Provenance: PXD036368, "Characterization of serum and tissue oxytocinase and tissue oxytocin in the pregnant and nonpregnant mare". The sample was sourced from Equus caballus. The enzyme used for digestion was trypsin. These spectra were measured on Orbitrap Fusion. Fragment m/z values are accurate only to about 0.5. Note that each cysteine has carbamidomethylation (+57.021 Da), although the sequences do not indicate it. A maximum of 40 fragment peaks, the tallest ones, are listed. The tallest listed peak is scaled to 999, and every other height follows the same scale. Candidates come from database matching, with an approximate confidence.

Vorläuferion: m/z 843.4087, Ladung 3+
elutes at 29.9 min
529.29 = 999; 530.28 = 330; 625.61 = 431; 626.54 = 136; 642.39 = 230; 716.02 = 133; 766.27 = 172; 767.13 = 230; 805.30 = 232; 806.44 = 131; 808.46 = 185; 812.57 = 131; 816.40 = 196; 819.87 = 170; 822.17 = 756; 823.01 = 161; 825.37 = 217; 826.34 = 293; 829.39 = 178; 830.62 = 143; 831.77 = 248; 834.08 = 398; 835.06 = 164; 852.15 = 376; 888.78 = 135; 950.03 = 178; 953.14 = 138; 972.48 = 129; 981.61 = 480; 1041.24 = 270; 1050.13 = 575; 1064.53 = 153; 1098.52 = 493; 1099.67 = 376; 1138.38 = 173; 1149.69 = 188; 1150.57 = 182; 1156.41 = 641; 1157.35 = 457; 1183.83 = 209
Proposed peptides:
#1 ACVVHGSDLKDM(+15.99)TPEQLDDILR, 90%
Chemical formula: C105H174N30O38S2
Mass error: -0.2 ppm
Cleavages seen: 6 of 21
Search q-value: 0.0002
From protein: Sodium/potassium-transporting ATPase subunit alpha-1 (ATP1A1, P18907)
Position in protein: 660-681
Species: Equus caballus
Residues whose order the peaks leave open: A1-V4, S7-D8, L9-T13, P14-D19, I20-R22
Fragment annotation: {"b13++": 716.02, "b15-H2O++ or y21+++": 819.87, "b8+": 826.34, "y14++": 852.15, "y16++": 953.14, "y17++": 981.61, "y18++": 1050.13, "b19++": 1064.53, "y9+": 1098.52}